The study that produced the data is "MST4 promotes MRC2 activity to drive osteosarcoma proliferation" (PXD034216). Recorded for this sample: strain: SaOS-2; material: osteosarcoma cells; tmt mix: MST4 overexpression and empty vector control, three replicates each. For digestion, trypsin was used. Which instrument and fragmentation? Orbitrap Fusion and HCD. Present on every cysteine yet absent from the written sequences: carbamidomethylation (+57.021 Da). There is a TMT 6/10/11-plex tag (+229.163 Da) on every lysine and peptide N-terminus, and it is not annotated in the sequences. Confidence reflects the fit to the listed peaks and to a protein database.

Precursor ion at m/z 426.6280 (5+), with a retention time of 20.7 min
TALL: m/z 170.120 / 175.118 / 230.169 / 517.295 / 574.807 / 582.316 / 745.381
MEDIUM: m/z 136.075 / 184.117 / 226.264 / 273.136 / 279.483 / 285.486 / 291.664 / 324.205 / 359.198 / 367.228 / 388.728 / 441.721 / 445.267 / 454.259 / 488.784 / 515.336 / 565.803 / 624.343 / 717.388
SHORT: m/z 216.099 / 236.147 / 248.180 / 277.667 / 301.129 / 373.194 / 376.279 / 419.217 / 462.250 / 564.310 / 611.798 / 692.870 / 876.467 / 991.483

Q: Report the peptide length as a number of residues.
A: It contains 14 residues.

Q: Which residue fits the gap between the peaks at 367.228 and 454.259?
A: They sit 87.031 apart, and that matches serine (S) (residue mass 87.032).

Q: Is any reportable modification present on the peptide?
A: No modifications to list.

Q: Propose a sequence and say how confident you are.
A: HSQYHVDGSLEKDR
Probability correct: 0.99

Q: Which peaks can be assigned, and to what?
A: y1 at 175.12 | y3++ at 324.21 | y4++ at 388.73 | y5++ at 445.27 | y6++ at 488.78 | y7++ at 517.30 | y8++ at 574.81 | y9++ at 624.34 | y10++ at 692.87 | y10+++ at 462.25 | b1 at 367.23 | b1++ at 184.12 | b2 at 454.26 | b3 at 582.32 | b3++ at 291.66 | b4 at 745.38 | b4++ at 373.19 | b5++ at 441.72 | y8-H2O++ at 565.80 | b3-H2O at 564.31 | b9-H2O++ at 611.80 | a4 at 717.39 | internal SQ at 216.10 | internal YH-CO at 273.14 | internal YH at 301.13 | Y immonium at 136.08 | cleaved tag at 230.17

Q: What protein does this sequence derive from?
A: Serine/threonine-protein phosphatase PGAM5, mitochondrial (PGAM5, Q96HS1), residues 105 to 118.